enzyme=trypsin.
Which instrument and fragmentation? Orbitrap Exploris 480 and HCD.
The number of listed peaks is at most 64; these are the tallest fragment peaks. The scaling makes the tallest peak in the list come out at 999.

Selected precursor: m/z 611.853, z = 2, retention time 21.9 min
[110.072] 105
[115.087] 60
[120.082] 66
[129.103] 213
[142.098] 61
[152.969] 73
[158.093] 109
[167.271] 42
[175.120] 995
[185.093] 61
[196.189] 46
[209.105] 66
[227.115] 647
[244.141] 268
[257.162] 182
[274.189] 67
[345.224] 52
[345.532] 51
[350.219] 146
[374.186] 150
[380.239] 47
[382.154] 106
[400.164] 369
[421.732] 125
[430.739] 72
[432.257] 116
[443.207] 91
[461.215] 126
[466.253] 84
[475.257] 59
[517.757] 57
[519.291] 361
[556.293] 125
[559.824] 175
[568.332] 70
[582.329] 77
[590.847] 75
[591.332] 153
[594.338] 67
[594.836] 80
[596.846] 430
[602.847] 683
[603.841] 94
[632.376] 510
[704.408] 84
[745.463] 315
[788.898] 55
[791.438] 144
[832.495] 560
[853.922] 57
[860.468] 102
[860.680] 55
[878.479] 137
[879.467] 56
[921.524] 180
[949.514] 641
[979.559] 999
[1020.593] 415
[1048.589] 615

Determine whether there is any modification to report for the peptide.
No, nothing to report.

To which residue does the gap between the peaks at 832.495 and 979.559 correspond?
Difference 147.064, in line with phenylalanine (F) (residue mass 147.068).

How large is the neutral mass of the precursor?
1221.691 Da, calculated as (m/z − 1.00728) × 2.

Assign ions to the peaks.
| m/z | ion |
|---|---|
| 175.120 | y1 |
| 274.189 | y2 |
| 345.224 | y3 |
| 432.257 | y4 |
| 519.291 | y5 |
| 632.376 | y6 |
| 745.463 | y7 |
| 832.495 | y8 |
| 979.559 | y9 |
| 568.332 | y10++ |
| 244.141 | b2 |
| 591.332 | b5 |
| 704.408 | b6 |
| 791.438 | b7 |
| 878.479 | b8 |
| 949.514 | b9 |
| 475.257 | b9++ |
| 1048.589 | b10 |
| 158.093 | y1-NH3 |
| 257.162 | y2-NH3 |
| 559.824 | y10-NH3++ |
| 227.115 | b2-NH3 |
| 374.186 | b3-NH3 |
| 461.215 | b4-NH3 |
| 860.468 | b8-H2O |
| 430.739 | b8-H2O++ |
| 466.253 | b9-H2O++ |
| 921.524 | a9 |
| 1020.593 | a10 |
| 602.847 | precursor-H2O++ |
| 120.082 | immonium F |

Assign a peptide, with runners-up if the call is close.
SRFSILSSAVR
Confidence: 99%

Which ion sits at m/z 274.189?
At m/z 274.189 the ion is y2, which denotes the last 2 residues (VR), charge 1+.

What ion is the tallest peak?
The peak at m/z 979.559 is assigned to y9, which represents the last 9 residues (FSILSSAVR), charge 1+.

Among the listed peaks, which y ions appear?
y1, y2, y3, y4, y5, y6, y7, y8, y9 and y10.